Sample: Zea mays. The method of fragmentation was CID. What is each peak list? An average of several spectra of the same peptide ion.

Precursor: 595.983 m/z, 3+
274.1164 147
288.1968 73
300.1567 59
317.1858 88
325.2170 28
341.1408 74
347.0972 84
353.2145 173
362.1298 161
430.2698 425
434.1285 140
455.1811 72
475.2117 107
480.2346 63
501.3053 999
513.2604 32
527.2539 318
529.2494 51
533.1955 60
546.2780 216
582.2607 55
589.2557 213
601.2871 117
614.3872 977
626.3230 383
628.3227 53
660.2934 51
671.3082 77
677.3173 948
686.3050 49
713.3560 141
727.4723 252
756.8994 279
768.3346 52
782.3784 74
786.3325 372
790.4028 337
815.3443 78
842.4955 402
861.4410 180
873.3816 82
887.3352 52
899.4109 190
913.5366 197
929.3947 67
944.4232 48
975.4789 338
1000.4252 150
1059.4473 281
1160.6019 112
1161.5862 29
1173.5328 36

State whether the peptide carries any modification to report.
Yes. What should be reported: carbamidomethylation on C2 and carbamidomethylation on C8.

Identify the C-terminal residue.
Residue: arginine (R).

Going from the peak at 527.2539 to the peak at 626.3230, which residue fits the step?
The distance between the peaks is 99.0691, which fits the residue mass of valine (V), 99.0684.

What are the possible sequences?
LC[+57.0215]PGVVSC[+57.0215]ADILAIAAR (confidence 0.99)

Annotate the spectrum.
ion	m/z
y3	317.19
y4	430.27
y5	501.31
y6	614.39
y7	727.47
y8	842.50
y9	913.54
y11	1160.60
y15^2+	756.90
b2	274.12
b5	527.25
b6	626.32
b7	713.36
b8	873.38
b9	944.42
b10	1059.45
y3-NH3	300.16
internal C[+57.0215]AD	347.10
internal PGVV	353.21
internal SC[+57.0215]AD	434.13
y11 iso1	1161.59

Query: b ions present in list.
b2, b5, b6, b7, b8, b9 and b10.

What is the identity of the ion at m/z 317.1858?
The signal at m/z 317.1858 corresponds to y3, namely the last 3 residues (AAR), charge 1+.

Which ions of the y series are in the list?
y3, y4, y5, y6, y7, y8, y9, y11 and y15.

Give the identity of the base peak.
m/z 501.3053 corresponds to y5, i.e. the last 5 residues (AIAAR), charge 1+.